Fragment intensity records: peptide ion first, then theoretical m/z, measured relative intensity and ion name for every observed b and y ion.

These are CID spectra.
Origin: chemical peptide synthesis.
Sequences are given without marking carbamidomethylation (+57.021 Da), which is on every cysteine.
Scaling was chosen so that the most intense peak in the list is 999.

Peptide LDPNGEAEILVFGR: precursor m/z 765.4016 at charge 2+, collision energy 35
- (229.118, 2) (b2+)
- (232.140, 9) (y2+)
- (326.171, 1) (b3+)
- (379.209, 72) (y3+)
- (440.214, 3) (b4+)
- (478.277, 58) (y4+)
- (497.235, 5) (b5+)
- (591.361, 44) (y5+)
- (602.820, 1) (y11++)
- (626.278, 29) (b6+)
- (651.346, 999) (y12++)
- (697.315, 19) (b7+)
- (704.445, 28) (y6+)
- (708.859, 25) (y13++)
- (826.358, 19) (b8+)
- (833.488, 25) (y7+)
- (904.525, 57) (y8+)
- (939.442, 35) (b9+)
- (1033.568, 13) (y9+)
- (1052.526, 41) (b10+)
- (1090.589, 26) (y10+)
- (1151.594, 52) (b11+)
- (1204.632, 7) (y11+)
- (1298.663, 17) (b12+)
- (1301.685, 17) (y12+)
- (1355.684, 3) (b13+)
- (1416.712, 1) (y13+)

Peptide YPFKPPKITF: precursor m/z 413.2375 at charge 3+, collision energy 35
- (166.086, 60) (y1+)
- (261.123, 50) (b2+)
- (267.134, 14) (y2+)
- (268.647, 5) (b4++)
- (303.186, 3) (y5++)
- (317.173, 18) (b5++)
- (351.713, 82) (y6++)
- (365.700, 1) (b6++)
- (380.218, 3) (y3+)
- (408.192, 1) (b3+)
- (415.760, 2) (y7++)
- (429.747, 3) (b7++)
- (486.289, 17) (b8++)
- (489.295, 206) (y8++)
- (508.313, 5) (y4+)
- (536.287, 83) (b4+)
- (536.813, 127) (b9++)
- (537.821, 999) (y9++)
- (605.366, 28) (y5+)
- (633.340, 1) (b5+)
- (702.419, 134) (y6+)
- (830.513, 15) (y7+)
- (858.487, 1) (b7+)
- (977.582, 2) (y8+)

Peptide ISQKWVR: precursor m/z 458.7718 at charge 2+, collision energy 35
- (175.119, 156) (y1+)
- (201.123, 54) (b2+)
- (229.142, 5) (b4++)
- (274.187, 118) (y2+)
- (294.684, 18) (y4++)
- (329.182, 33) (b3+)
- (358.714, 124) (y5++)
- (371.716, 4) (b6++)
- (402.230, 999) (y6++)
- (460.267, 19) (y3+)
- (588.362, 435) (y4+)
- (643.356, 52) (b5+)
- (716.420, 320) (y5+)
- (742.425, 98) (b6+)
- (803.452, 180) (y6+)

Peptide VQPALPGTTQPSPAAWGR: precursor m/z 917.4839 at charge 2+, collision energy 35
- (325.187, 1) (b3+)
- (396.224, 10) (b4+)
- (418.220, 11) (y3+)
- (485.249, 5) (y9++)
- (489.257, 6) (y4+)
- (509.308, 113) (b5+)
- (535.773, 1) (y10++)
- (560.294, 1) (y5+)
- (606.361, 4) (b6+)
- (657.347, 17) (y6+)
- (663.333, 134) (y13++)
- (663.382, 134) (b7+)
- (719.875, 33) (y14++)
- (744.379, 4) (y7+)
- (764.430, 10) (b8+)
- (803.920, 999) (y16++)
- (841.432, 111) (y8+)
- (865.478, 13) (b9+)
- (867.950, 4) (y17++)
- (969.490, 27) (y9+)
- (993.536, 45) (b10+)
- (1070.538, 23) (y10+)
- (1090.589, 1) (b11+)
- (1171.585, 8) (y11+)
- (1177.621, 9) (b12+)
- (1228.607, 11) (y12+)
- (1274.674, 1) (b13+)
- (1325.660, 473) (y13+)
- (1345.711, 4) (b14+)
- (1416.748, 10) (b15+)
- (1438.744, 23) (y14+)
- (1509.781, 3) (y15+)
- (1602.828, 10) (b16+)
- (1606.834, 47) (y16+)
- (1659.849, 2) (b17+)

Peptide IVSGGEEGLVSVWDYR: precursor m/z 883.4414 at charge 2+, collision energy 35
- (300.192, 7) (b3+)
- (338.182, 171) (y2+)
- (357.213, 7) (b4+)
- (414.235, 7) (b5+)
- (453.209, 131) (y3+)
- (519.274, 1) (y8++)
- (543.277, 44) (b6+)
- (612.306, 57) (y10++)
- (639.289, 588) (y4+)
- (672.320, 93) (b7+)
- (705.338, 8) (y12++)
- (729.341, 139) (b8+)
- (733.849, 28) (y13++)
- (738.357, 180) (y5+)
- (777.365, 357) (y14++)
- (825.389, 999) (y6+)
- (842.425, 247) (b9+)
- (924.457, 451) (y7+)
- (941.494, 397) (b10+)
- (1028.526, 77) (b11+)
- (1037.542, 84) (y8+)
- (1094.563, 252) (y9+)
- (1127.594, 118) (b12+)
- (1223.605, 143) (y10+)
- (1313.674, 68) (b13+)
- (1352.648, 24) (y11+)
- (1409.670, 30) (y12+)
- (1428.701, 52) (b14+)
- (1466.691, 35) (y13+)
- (1553.723, 79) (y14+)
- (1591.764, 24) (b15+)

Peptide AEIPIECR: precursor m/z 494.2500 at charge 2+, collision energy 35
- (175.119, 14) (y1+)
- (201.087, 270) (b2+)
- (289.142, 6) (y4++)
- (314.171, 372) (b3+)
- (335.150, 23) (y2+)
- (337.668, 185) (y5++)
- (394.210, 352) (y6++)
- (411.224, 10) (b4+)
- (458.731, 4) (y7++)
- (464.192, 30) (y3+)
- (524.308, 13) (b5+)
- (577.276, 19) (y4+)
- (653.350, 16) (b6+)
- (674.329, 999) (y5+)
- (787.413, 111) (y6+)
- (813.381, 14) (b7+)
- (916.456, 1) (y7+)

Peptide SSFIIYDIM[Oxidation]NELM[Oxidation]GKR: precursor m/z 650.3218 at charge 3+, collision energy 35
- (254.139, 11) (y4++)
- (303.214, 8) (y2+)
- (322.140, 83) (b3+)
- (360.235, 4) (y3+)
- (375.202, 20) (y6++)
- (432.224, 17) (y7++)
- (435.224, 134) (b4+)
- (505.742, 27) (y8++)
- (507.271, 11) (y4+)
- (548.308, 107) (b5+)
- (562.284, 53) (y9++)
- (619.797, 76) (y10++)
- (620.355, 103) (y5+)
- (701.329, 702) (y11++)
- (711.371, 21) (b6+)
- (749.397, 7) (y6+)
- (757.871, 999) (y12++)
- (814.413, 608) (y13++)
- (826.398, 27) (b7+)
- (863.440, 8) (y7+)
- (887.923, 425) (b15++)
- (887.947, 425) (y14++)
- (931.463, 24) (y15++)
- (939.482, 10) (b8+)
- (1010.476, 2) (y8+)
- (1086.518, 5) (b9+)
- (1123.560, 1) (y9+)
- (1200.561, 1) (b10+)
- (1329.603, 2) (b11+)
- (1589.723, 1) (b13+)

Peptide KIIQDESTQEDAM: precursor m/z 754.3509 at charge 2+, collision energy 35
- (221.095, 11) (y2+)
- (242.186, 14) (b2+)
- (336.122, 32) (y3+)
- (355.270, 87) (b3+)
- (364.203, 2) (b6++)
- (407.719, 1) (b7++)
- (458.243, 2) (b8++)
- (465.165, 65) (y4+)
- (483.329, 79) (b4+)
- (522.272, 22) (b9++)
- (586.793, 38) (b10++)
- (593.224, 100) (y5+)
- (598.356, 89) (b5+)
- (644.307, 310) (b11++)
- (679.825, 999) (b12++)
- (694.271, 80) (y6+)
- (727.398, 320) (b6+)
- (781.303, 79) (y7+)
- (814.430, 112) (b7+)
- (910.346, 39) (y8+)
- (915.478, 141) (b8+)
- (1025.373, 84) (y9+)
- (1043.537, 177) (b9+)
- (1153.431, 104) (y10+)
- (1172.579, 188) (b10+)
- (1266.515, 35) (y11+)
- (1287.606, 110) (b11+)
- (1358.643, 47) (b12+)
- (1379.599, 1) (y12+)

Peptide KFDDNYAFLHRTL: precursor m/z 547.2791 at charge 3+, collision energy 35
- (195.129, 1) (y3++)
- (233.150, 21) (y2+)
- (263.658, 89) (y4++)
- (276.171, 12) (b2+)
- (310.637, 1) (b5++)
- (320.200, 63) (y5++)
- (389.251, 110) (y3+)
- (391.198, 17) (b3+)
- (392.169, 19) (b6++)
- (393.735, 74) (y6++)
- (427.688, 28) (b7++)
- (429.253, 32) (y7++)
- (501.222, 16) (b8++)
- (506.225, 42) (b4+)
- (510.785, 22) (y8++)
- (526.310, 441) (y4+)
- (557.764, 3) (b9++)
- (567.806, 77) (y9++)
- (620.267, 48) (b5+)
- (625.320, 95) (y10++)
- (626.293, 62) (b10++)
- (639.394, 222) (y5+)
- (682.833, 269) (y11++)
- (704.344, 19) (b11++)
- (754.868, 7) (b12++)
- (756.367, 999) (y12++)
- (783.331, 104) (b6+)
- (786.462, 236) (y6+)
- (854.368, 137) (b7+)
- (857.499, 54) (y7+)
- (1001.436, 101) (b8+)
- (1020.562, 5) (y8+)
- (1114.520, 28) (b9+)
- (1134.605, 1) (y9+)
- (1249.632, 1) (y10+)
- (1251.579, 1) (b10+)

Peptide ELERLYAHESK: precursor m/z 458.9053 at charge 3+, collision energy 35
- (147.113, 22) (y1+)
- (182.097, 1) (y3++)
- (234.145, 476) (y2+)
- (243.134, 81) (b2+)
- (250.627, 169) (y4++)
- (286.145, 123) (y5++)
- (321.184, 27) (b5++)
- (363.187, 79) (y3+)
- (367.677, 64) (y6++)
- (372.177, 46) (b3+)
- (402.716, 29) (b6++)
- (424.219, 23) (y7++)
- (438.235, 132) (b7++)
- (500.246, 313) (y4+)
- (502.270, 208) (y8++)
- (506.764, 43) (b8++)
- (528.278, 19) (b4+)
- (566.791, 559) (y9++)
- (571.283, 999) (y5+)
- (571.285, 999) (b9++)
- (614.801, 411) (b10++)
- (623.333, 716) (y10++)
- (641.362, 20) (b5+)
- (734.347, 95) (y6+)
- (804.425, 15) (b6+)
- (847.431, 4) (y7+)
- (875.462, 18) (b7+)
- (1012.521, 1) (b8+)

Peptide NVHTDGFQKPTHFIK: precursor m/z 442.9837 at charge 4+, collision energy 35
- (147.113, 20) (y1+)
- (176.092, 2) (b3++)
- (204.136, 1) (y3++)
- (214.119, 47) (b2+)
- (248.146, 2) (y6+++)
- (260.197, 42) (y2+)
- (272.666, 20) (y4++)
- (284.130, 5) (b5++)
- (290.845, 3) (y7+++)
- (312.640, 4) (b6++)
- (323.190, 8) (y5++)
- (333.531, 23) (y8+++)
- (343.170, 7) (b9+++)
- (351.178, 16) (b3+)
- (371.716, 74) (y6++)
- (375.521, 15) (b10+++)
- (386.175, 44) (b7++)
- (401.561, 309) (y10+++)
- (407.265, 60) (y3+)
- (409.204, 16) (b11+++)
- (435.763, 42) (y7++)
- (450.204, 12) (b8++)
- (452.225, 6) (b4+)
- (454.890, 33) (b12+++)
- (473.586, 82) (y12+++)
- (499.793, 44) (y8++)
- (503.913, 22) (b13+++)
- (519.272, 999) (y13+++)
- (541.607, 17) (b14+++)
- (544.324, 16) (y4+)
- (552.295, 107) (y14+++)
- (567.252, 73) (b5+)
- (573.327, 16) (y9++)
- (601.838, 20) (y10++)
- (613.302, 17) (b11++)
- (624.274, 14) (b6+)
- (645.372, 3) (y5+)
- (659.351, 65) (y11++)
- (681.831, 20) (b12++)
- (709.875, 20) (y12++)
- (742.425, 24) (y6+)
- (755.365, 6) (b13++)
- (771.342, 23) (b7+)
- (870.520, 4) (y7+)
- (899.401, 6) (b8+)
- (1027.496, 1) (b9+)

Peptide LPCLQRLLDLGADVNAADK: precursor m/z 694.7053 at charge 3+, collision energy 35
- (211.144, 16) (b2+)
- (262.140, 40) (y2+)
- (309.166, 1) (y6++)
- (333.177, 34) (y3+)
- (371.175, 128) (b3+)
- (384.713, 80) (b6++)
- (402.198, 30) (y8++)
- (404.214, 30) (y4+)
- (430.709, 9) (y9++)
- (441.255, 277) (b7++)
- (484.259, 246) (b4+)
- (487.251, 150) (y10++)
- (497.797, 253) (b8++)
- (518.257, 143) (y5+)
- (544.765, 19) (y11++)
- (555.310, 752) (b9++)
- (601.307, 38) (y12++)
- (611.852, 468) (b10++)
- (612.317, 468) (b5+)
- (617.325, 267) (y6+)
- (640.363, 164) (b11++)
- (675.882, 188) (b12++)
- (732.352, 384) (y7+)
- (733.395, 387) (b13++)
- (735.899, 130) (y14++)
- (768.419, 89) (b6+)
- (782.929, 73) (b14++)
- (799.928, 213) (y15++)
- (803.389, 352) (y8+)
- (839.951, 26) (b15++)
- (856.471, 351) (y16++)
- (860.411, 999) (y9+)
- (875.469, 43) (b16++)
- (881.503, 113) (b7+)
- (910.988, 63) (b17++)
- (936.486, 835) (y17++)
- (973.495, 299) (y10+)
- (985.012, 246) (y18++)
- (994.587, 69) (b8+)
- (1088.522, 349) (y11+)
- (1109.614, 115) (b9+)
- (1201.606, 39) (y12+)
- (1222.698, 27) (b10+)
- (1279.719, 10) (b11+)
- (1350.756, 6) (b12+)
- (1465.783, 5) (b13+)

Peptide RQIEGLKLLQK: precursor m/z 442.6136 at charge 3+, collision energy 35
- (138.089, 1) (y2++)
- (143.087, 12) (b2++)
- (147.113, 116) (y1+)
- (251.173, 25) (y4++)
- (264.150, 13) (b4++)
- (275.171, 50) (y2+)
- (285.167, 67) (b2+)
- (292.661, 15) (b5++)
- (315.221, 135) (y5++)
- (349.203, 4) (b6++)
- (371.763, 55) (y6++)
- (388.255, 161) (y3+)
- (398.251, 208) (b3+)
- (400.274, 999) (y7++)
- (413.251, 30) (b7++)
- (469.793, 310) (b8++)
- (501.340, 444) (y4+)
- (521.337, 30) (y9++)
- (526.335, 211) (b9++)
- (527.294, 643) (b4+)
- (584.315, 264) (b5+)
- (585.366, 106) (y10++)
- (590.364, 251) (b10++)
- (629.434, 212) (y5+)
- (697.399, 637) (b6+)
- (742.519, 10) (y6+)
- (799.540, 51) (y7+)
- (825.494, 76) (b7+)
- (928.583, 11) (y8+)
- (938.578, 26) (b8+)
- (1041.667, 2) (y9+)
- (1051.662, 8) (b9+)

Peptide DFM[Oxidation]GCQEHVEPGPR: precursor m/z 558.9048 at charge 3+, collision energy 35
- (175.119, 20) (y1+)
- (213.627, 18) (y4++)
- (263.103, 62) (b2+)
- (272.172, 6) (y2+)
- (278.148, 2) (y5++)
- (327.682, 7) (y6++)
- (329.193, 7) (y3+)
- (396.212, 37) (y7++)
- (410.138, 175) (b3+)
- (426.246, 175) (y4+)
- (460.733, 52) (y8++)
- (467.159, 26) (b4+)
- (511.179, 14) (b8++)
- (524.762, 79) (y9++)
- (604.777, 93) (y10++)
- (625.234, 96) (b10++)
- (627.190, 17) (b5+)
- (633.288, 999) (y11++)
- (654.357, 14) (y6+)
- (673.761, 15) (b11++)
- (702.271, 35) (b12++)
- (706.806, 681) (y12++)
- (750.798, 7) (b13++)
- (755.249, 13) (b6+)
- (780.340, 5) (y13++)
- (791.416, 2) (y7+)
- (884.291, 8) (b7+)
- (920.458, 1) (y8+)
- (1021.350, 2) (b8+)
- (1048.517, 1) (y9+)
- (1120.419, 1) (b9+)
- (1249.461, 1) (b10+)